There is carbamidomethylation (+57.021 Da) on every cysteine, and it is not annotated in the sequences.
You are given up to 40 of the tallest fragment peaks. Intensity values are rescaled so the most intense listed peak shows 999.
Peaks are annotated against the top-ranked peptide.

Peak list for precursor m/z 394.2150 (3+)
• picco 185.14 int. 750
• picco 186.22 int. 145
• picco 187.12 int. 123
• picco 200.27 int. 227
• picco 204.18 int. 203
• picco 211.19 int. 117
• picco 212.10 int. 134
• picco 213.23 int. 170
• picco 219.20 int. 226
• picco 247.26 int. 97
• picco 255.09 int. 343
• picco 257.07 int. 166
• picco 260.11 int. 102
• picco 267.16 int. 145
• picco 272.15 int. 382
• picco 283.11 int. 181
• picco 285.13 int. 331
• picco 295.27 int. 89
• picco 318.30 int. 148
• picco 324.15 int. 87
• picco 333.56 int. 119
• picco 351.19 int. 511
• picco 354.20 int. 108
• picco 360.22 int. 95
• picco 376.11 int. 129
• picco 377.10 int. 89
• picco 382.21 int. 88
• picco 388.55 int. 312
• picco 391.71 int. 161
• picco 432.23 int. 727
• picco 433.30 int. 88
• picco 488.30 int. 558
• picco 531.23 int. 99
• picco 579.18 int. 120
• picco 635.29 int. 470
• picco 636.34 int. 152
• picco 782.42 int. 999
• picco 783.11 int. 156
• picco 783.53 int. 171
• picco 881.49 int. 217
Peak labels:
204.18,y2 +GK
351.19,y3 +F
488.30,y4 +H
635.29,y5 +F
318.30,y5 2+
782.42,y6 +F
391.71,y6 2+
881.49,y7 +V
272.15,a2
388.55,p-H2O 3+
636.34,y5 isotope
Call: WLVFFHFGK
Estimated confidence: 99%
Mods: none | Monoisotopic mass: 1179.6229 Da | Precursor error: +0.2 ppm | Matched intensity: 43% | Precursor neutral mass: 1179.623 Da

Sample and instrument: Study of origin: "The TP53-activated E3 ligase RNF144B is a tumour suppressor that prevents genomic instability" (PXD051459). The specimen is from Mus musculus. The protease here was trypsin. Note that the data were acquired on Orbitrap Eclipse with HCD fragmentation. Fragment masses are of low resolution, good to about 0.5 m/z.